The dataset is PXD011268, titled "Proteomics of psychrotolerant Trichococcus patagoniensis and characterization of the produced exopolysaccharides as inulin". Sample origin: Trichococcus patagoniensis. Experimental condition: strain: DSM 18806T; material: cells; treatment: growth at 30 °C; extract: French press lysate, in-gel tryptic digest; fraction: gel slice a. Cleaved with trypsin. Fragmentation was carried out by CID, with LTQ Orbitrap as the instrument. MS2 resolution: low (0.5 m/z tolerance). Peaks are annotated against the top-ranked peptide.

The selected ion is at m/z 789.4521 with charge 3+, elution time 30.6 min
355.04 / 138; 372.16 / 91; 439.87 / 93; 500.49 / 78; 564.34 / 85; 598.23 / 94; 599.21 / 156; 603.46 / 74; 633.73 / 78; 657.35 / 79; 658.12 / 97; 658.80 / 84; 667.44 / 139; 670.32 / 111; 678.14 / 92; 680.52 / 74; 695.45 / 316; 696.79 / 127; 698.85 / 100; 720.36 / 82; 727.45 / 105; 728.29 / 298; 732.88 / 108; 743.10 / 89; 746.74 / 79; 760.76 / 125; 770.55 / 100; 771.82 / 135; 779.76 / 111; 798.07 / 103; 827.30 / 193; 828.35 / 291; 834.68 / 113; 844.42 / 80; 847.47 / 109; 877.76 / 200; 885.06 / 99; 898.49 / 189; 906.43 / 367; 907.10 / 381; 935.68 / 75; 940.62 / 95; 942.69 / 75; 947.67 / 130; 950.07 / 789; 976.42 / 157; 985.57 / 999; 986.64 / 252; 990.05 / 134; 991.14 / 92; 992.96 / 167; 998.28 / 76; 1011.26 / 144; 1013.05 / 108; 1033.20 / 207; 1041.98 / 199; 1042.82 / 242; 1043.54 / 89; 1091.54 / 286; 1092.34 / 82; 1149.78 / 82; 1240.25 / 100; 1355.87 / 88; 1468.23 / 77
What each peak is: 985.57 is y20^2, 950.07 is y19^2, 906.43 is y18^2, 695.45 is y21^3, 828.35 is y16^2, 1091.54 is y22^2, 877.76 is y17^2, 1041.98 is y21^2, 827.30 is y8, 898.49 is y9, 599.21 is y6 or y12^2, 1011.26 is y10, 355.04 is y4-17, 834.68 is b17^2, 727.45 is y14^2, 770.55 is b16^2, 678.14 is b14^2, 372.16 is y4, 657.35 is y20^3, 633.73 is y19^3, 998.28 is b20^2
Proposed peptides:
1. LAVIASGVSDKQADLAEVVKGPAK	very high, 99%
PTMs: none; Elemental formula: C104H180N28O34; Explained intensity: 49%; Backbone bonds with an ion: 13 of 23; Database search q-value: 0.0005; Protein's organism: Trichococcus patagoniensis; Neutral mass: 2365.334 Da